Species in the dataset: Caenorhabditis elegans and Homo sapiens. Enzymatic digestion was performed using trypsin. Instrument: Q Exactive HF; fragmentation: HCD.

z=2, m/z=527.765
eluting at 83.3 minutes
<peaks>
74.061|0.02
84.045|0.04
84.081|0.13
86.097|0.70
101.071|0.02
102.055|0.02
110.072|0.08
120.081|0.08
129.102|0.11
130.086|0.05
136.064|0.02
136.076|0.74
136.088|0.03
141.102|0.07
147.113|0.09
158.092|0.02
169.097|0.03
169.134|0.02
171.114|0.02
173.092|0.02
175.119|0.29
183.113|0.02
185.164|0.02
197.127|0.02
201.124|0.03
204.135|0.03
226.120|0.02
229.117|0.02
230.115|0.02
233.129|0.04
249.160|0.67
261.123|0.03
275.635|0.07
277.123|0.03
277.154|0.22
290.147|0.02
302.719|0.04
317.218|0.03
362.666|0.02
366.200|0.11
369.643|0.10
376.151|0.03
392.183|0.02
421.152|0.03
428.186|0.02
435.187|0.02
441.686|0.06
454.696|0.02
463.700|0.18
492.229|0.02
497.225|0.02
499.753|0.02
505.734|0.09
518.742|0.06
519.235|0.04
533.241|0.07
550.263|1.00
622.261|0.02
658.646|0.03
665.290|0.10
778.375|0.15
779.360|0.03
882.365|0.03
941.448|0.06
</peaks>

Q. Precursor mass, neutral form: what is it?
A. The expression (m/z − 1.00728) × 2 evaluates to 1053.515 Da.

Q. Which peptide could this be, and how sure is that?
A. LYIDPYDR 99%

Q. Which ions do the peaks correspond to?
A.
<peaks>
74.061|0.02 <?>
84.045|0.04 <?>
84.081|0.13 <?>
86.097|0.70 <immonium L/I>
101.071|0.02 <?>
102.055|0.02 <?>
110.072|0.08 <?>
120.081|0.08 <?>
129.102|0.11 <?>
130.086|0.05 <?>
136.064|0.02 <?>
136.076|0.74 <immonium Y>
136.088|0.03 <?>
141.102|0.07 <?>
147.113|0.09 <?>
158.092|0.02 <y1-NH3>
169.097|0.03 <?>
169.134|0.02 <?>
171.114|0.02 <?>
173.092|0.02 <?>
175.119|0.29 <y1>
183.113|0.02 <?>
185.164|0.02 <?>
197.127|0.02 <?>
201.124|0.03 <internal ID-CO>
204.135|0.03 <?>
226.120|0.02 <?>
229.117|0.02 <internal ID>
230.115|0.02 <?>
233.129|0.04 <internal PY-CO>
249.160|0.67 <a2>
261.123|0.03 <internal PY>
275.635|0.07 <y4^2>
277.123|0.03 <?>
277.154|0.22 <b2>
290.147|0.02 <y2>
302.719|0.04 <?>
317.218|0.03 <?>
362.666|0.02 <?>
366.200|0.11 <?>
369.643|0.10 <?>
376.151|0.03 <internal DPY>
392.183|0.02 <internal YID>
421.152|0.03 <?>
428.186|0.02 <?>
435.187|0.02 <?>
441.686|0.06 <?>
454.696|0.02 <?>
463.700|0.18 <?>
492.229|0.02 <?>
497.225|0.02 <?>
499.753|0.02 <?>
505.734|0.09 <?>
518.742|0.06 <?>
519.235|0.04 <?>
533.241|0.07 <y4-NH3>
550.263|1.00 <y4>
622.261|0.02 <?>
658.646|0.03 <?>
665.290|0.10 <y5>
778.375|0.15 <y6>
779.360|0.03 <?>
882.365|0.03 <?>
941.448|0.06 <?>
</peaks>

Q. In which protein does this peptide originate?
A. Peptidase M3A/M3B catalytic domain-containing protein (eelo-2, O62512, Caenorhabditis elegans), residues 484 to 491.